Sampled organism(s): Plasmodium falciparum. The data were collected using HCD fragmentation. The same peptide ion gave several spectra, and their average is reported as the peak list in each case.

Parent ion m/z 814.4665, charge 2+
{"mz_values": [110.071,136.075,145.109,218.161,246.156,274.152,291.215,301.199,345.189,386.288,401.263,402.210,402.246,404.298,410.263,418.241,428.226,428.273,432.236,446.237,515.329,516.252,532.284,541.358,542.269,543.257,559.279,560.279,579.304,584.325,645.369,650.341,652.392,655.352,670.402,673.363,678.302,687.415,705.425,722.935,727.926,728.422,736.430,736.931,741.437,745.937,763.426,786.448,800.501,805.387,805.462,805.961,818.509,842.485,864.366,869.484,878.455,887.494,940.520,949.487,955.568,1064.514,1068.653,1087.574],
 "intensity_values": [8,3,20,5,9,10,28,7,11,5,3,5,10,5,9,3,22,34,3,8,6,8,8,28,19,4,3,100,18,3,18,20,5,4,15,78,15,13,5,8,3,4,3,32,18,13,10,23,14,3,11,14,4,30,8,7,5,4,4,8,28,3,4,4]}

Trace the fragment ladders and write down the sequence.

The neutral mass calculated from the precursor m/z 814.4665 and charge 2+ is 1626.918 Da.

The y series goes from the C-terminus, and its starting value is water plus a proton (19.018):
y2 428.273: +409.255 = a gap consistent with H + K(+144.10)
y3 541.358: +113.085 = L/I
y4 670.402: +129.044 = E
y5 741.437: +71.035 = A
y6 842.485: +101.048 = T
y7 955.568: +113.083 = L/I
y8 1068.653: +113.085 = L/I
Whole peptide (MH+) minus the last y ion: 559.27 = residues left unassigned

Start at 1.007 (a proton) and follow the b series from the N-terminus:
b1 274.152: +273.145 = E with the terminal +144.10
b2 345.189: +71.037 = A
b3 446.237: +101.048 = T
b4 560.279: +114.042 = N
b5 673.363: +113.084 = L/I
b6 786.448: +113.085 = L/I
b7 887.494: +101.046 = T
b9 1087.574: +200.080 = a gap consistent with A + E, or C + P
Subtract the last b ion from the whole peptide (MH+, less water): 522.34 = residues left unassigned

These singly charged ions give only part of the sequence: [iTRAQ4plex]-EATNLLTAEL{409.255}. Leu and Ile weigh the same, so both are written L.

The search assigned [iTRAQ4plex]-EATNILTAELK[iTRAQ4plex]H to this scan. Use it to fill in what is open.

Gap 409.255 -> K[iTRAQ4plex]H (409.256)
Whole peptide: calculated 1626.918 Da, measured 1626.918.

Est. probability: 99%
Explained peaks: 110.071 is Imm-H; 145.109 is whole tag; 246.156 is a1; 274.152 is b1; 345.189 is b2; 386.288 is internal-LK[iTRAQ4plex]; 410.263 is y2-H2O; 418.241 is a3; 428.226 is b3-H2O; 428.273 is y2; 446.237 is b3; 515.329 is internal-ELK[iTRAQ4plex]; 532.284 is a4; 541.358 is y3; 542.269 is b4-H2O; 543.257 is b4-NH3; 560.279 is b4; 645.369 is a5; 652.392 is y4-H2O; 655.352 is b5-H2O; 670.402 is y4; 673.363 is b5; 727.926 is b11-H2O 2+; 728.422 is b11-NH3 2+; 736.931 is b11 2+; 741.437 is y5; 786.448 is b6; 805.462 is parent-H2O 2+; 805.961 is parent-NH3 2+; 842.485 is y6; 869.484 is b7-H2O; 887.494 is b7; 940.520 is b8-H2O; 955.568 is y7; 1068.653 is y8; 1087.574 is b9